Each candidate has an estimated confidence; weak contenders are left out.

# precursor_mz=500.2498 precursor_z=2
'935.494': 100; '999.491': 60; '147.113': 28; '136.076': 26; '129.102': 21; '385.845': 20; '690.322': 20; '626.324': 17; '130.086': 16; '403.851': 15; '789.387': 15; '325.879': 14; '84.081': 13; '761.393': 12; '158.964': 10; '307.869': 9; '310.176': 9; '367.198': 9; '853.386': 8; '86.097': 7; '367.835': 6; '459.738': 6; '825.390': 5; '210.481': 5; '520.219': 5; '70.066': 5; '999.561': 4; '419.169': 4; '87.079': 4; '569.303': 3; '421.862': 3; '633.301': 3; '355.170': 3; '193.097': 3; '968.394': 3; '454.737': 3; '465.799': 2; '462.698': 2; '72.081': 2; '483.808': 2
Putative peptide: RM[Oxidation]DTIGYK
Assignment confidence: high, 99%
Monoisotopic mass: 998.4855 Da; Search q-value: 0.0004; Protein: DNA/RNA-binding protein Alba (albA, A0A060HMU9); Protein positions: 63-70; Precursor neutral mass: 998.485 Da
Peak assignments:
'935.494': 100 <n/a>; '999.491': 60 <prec>; '147.113': 28 <y1>; '136.076': 26 <imm Y>; '129.102': 21 <y1-H2O>; '385.845': 20 <n/a>; '690.322': 20 <b6>; '626.324': 17 <b6-CH4SO>; '130.086': 16 <y1-NH3>; '403.851': 15 <n/a>; '789.387': 15 <b7-CH4SO>; '325.879': 14 <n/a>; '84.081': 13 <imm K-NH3>; '761.393': 12 <n/a>; '158.964': 10 <n/a>; '307.869': 9 <n/a>; '310.176': 9 <y2>; '367.198': 9 <y3>; '853.386': 8 <b7>; '86.097': 7 <imm L/I>; '367.835': 6 <n/a>; '459.738': 6 <n/a>; '825.390': 5 <a7>; '210.481': 5 <n/a>; '520.219': 5 <b4>; '70.066': 5 <n/a>; '999.561': 4 <n/a>; '419.169': 4 <b3>; '87.079': 4 <n/a>; '569.303': 3 <b5-CH4SO>; '421.862': 3 <n/a>; '633.301': 3 <b5>; '355.170': 3 <b3-CH4SO>; '193.097': 3 <n/a>; '968.394': 3 <n/a>; '454.737': 3 <n/a>; '465.799': 2 <n/a>; '462.698': 2 <n/a>; '72.081': 2 <n/a>; '483.808': 2 <n/a>

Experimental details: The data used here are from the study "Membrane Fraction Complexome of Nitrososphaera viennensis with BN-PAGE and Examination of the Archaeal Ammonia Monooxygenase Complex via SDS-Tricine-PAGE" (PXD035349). Source species: Nitrososphaera viennensis EN76. Experimental condition: strain: EN76; material: membrane fraction; medium: freshwater medium with ammonium chloride and pyruvate; setting: continuous bioreactor culture; extract: n-dodecyl-beta-D-maltoside solubilised membrane proteins, gel bands. Peptides were produced with trypsin as the protease. The instrument in this experiment was Q Exactive HF. Charge deconvolution was applied to those fragments whose charge was readable.